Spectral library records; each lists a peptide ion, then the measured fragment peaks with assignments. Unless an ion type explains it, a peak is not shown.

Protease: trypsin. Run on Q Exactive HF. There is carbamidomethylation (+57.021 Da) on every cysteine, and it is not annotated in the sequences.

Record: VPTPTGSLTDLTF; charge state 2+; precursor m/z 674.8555
(120.081 | 999) "Imm-F"
(166.086 | 701) "y1"
(169.133 | 123) "a2"
(171.112 | 145) "internal PT-CO"
(173.129 | 49) "internal SL-CO"
(183.112 | 67) "internal SL-H2O"
(187.144 | 57) "internal LT-CO"
(197.128 | 192) "b2"
(199.107 | 187) "internal PT"
(201.123 | 208) "internal SL"
(215.138 | 100) "internal LT"
(217.080 | 103) "internal TD"
(229.117 | 91) "internal DL"
(249.123 | 86) "y2-H2O"
(267.133 | 601) "y2"
(298.175 | 84) "b3"
(312.155 | 54) "internal LTD-H2O"
(330.165 | 77) "internal LTD"
(343.160 | 62) "internal PTGS"
(456.246 | 61) "internal PTGSL"
(557.288 | 58) "internal PTGSLT"
(622.316 | 94) "b7-H2O"
(640.326 | 124) "b7"
(735.397 | 84) "b8-H2O"
(753.421 | 127) "b8"
(836.445 | 103) "b9-H2O"
(854.457 | 45) "b9"
(951.473 | 125) "b10-H2O"
(969.487 | 926) "b10"
(1054.571 | 47) "a11"
(1082.563 | 112) "b11"
ID confidence: 0.99

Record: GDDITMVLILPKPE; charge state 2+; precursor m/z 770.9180
(102.055 | 115) "Imm-E"
(173.055 | 133) "b2"
(245.112 | 999) "y2"
(288.082 | 300) "b3"
(332.163 | 103) "internal TMV"
(339.240 | 175) "internal LPK"
(373.209 | 101) "y3"
(445.248 | 107) "internal ITMV"
(470.260 | 606) "y4"
(583.349 | 235) "y5"
(696.423 | 96) "y6"
(809.504 | 111) "y7"
(908.577 | 92) "y8"
ID confidence: 0.99